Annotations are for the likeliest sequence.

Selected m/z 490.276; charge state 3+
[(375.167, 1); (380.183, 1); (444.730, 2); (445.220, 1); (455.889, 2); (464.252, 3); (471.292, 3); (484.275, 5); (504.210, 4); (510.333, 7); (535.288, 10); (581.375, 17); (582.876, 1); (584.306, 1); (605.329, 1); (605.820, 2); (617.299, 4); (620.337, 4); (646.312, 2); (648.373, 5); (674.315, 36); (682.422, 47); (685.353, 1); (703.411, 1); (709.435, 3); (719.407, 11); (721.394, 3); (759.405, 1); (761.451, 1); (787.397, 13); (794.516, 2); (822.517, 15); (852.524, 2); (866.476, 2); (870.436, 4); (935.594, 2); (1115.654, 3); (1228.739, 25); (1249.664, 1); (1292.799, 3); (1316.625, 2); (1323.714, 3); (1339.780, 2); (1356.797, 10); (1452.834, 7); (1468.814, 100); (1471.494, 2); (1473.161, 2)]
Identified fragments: {"b2": 375.167, "b7++": 444.730, "precursor-H2O+++": 484.275, "b3": 504.210, "y4": 510.333, "y5": 581.375, "b4": 617.299, "b5": 674.315, "y6": 682.422, "a6": 759.405, "b6": 787.397, "y8": 852.524, "b7-H2O": 870.436, "precursor": 1468.814}
Top hit: C[Carbamidomethyl]K[hydroxyisobutyryl]ELGITALHIK
Probability correct: 0.80
Neutral mass: 1467.806 Da

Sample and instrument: The sample was obtained from Mus musculus. Recorded for this sample: material: kidney. Protease: trypsin. The data come from timsTOF Pro. The peak lists were processed by MaxQuant, which moves fragments of known charge to their 1+ m/z.